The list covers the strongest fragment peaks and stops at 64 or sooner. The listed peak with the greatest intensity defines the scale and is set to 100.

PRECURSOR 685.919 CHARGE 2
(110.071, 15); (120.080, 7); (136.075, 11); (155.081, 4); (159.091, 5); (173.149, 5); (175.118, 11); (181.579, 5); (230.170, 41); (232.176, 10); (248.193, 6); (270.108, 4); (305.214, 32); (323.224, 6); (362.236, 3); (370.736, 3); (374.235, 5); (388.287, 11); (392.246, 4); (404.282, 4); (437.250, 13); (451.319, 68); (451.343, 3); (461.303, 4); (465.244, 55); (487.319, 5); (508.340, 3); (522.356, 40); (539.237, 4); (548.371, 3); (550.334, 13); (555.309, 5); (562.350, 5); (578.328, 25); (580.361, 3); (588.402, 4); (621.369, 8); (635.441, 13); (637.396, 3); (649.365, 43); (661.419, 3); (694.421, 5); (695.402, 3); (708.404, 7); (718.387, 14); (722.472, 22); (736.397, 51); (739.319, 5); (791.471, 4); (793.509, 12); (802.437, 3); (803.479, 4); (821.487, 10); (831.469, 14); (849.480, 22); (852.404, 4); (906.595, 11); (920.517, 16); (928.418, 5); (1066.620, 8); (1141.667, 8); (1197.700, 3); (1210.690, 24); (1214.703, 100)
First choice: (+304.21)-C(+57.02)LASIAK(+304.21) [99%]
PTMs: a TMTpro tag on the N-terminus, carbamidomethylation on C1 and a TMTpro tag on K7 | Formula: C48[13C]14H109N11[15N]4O16S | Calculated monoisotopic mass: 1369.8249 Da | Share of listed intensity explained: 56% | Cleavages seen: 6 of 6 | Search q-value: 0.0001 | Measured neutral mass: 1369.823 Da | Order not fixed by the main ion series: none
Peak assignments: 451.319 y1, 522.356 y2, 635.441 y3, 722.472 y4, 793.509 y5, 906.595 y6, 465.244 b1, 578.328 b2, 649.365 b3, 736.397 b4, 849.480 b5, 920.517 b6, 718.387 b4-H2O, 831.469 b5-H2O, 437.250 a1, 550.334 a2, 621.369 a3, 708.404 a4, 821.487 a5, 305.214 whole tag

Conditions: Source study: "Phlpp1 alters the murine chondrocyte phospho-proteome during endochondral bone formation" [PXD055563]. The sample under study is from Mus musculus. Conditions of this sample: material: chondrocytes; extract: total protein (unenriched); fraction: 04. Protein digestion was performed with trypsin. Instrument of acquisition: Orbitrap Fusion Lumos.